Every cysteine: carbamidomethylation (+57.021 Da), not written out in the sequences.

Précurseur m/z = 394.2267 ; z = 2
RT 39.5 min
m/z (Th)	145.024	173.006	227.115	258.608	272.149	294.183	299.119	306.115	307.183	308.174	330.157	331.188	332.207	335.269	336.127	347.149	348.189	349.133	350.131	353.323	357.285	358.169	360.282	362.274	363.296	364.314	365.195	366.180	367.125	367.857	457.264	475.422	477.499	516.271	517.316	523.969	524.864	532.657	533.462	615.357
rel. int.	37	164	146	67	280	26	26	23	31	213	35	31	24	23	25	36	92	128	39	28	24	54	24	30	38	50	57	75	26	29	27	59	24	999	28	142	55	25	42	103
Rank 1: TAVPFPR
Probability: 85%
Alternatives: nothing close
Error: +0.0 ppm; Cleavages seen: 2 of 6; Protein: Uncharacterized protein (TCDM_08797, V5BBG5); Protein's organism: Trypanosoma cruzi; Measured neutral mass: 786.439 Da; Order not fixed by the main ion series: T1-A2, V3-F5, P6-R7
Assignments:
y5(2+)	308.17
b5	516.27
y5	615.36

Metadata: The sample was prepared from Trypanosoma cruzi Dm28c. Conditions of this sample: strain: Dm28c; treatment: pull-down bait TcSub2. Digestion was done with trypsin. Instrument of acquisition: LTQ Orbitrap XL ETD.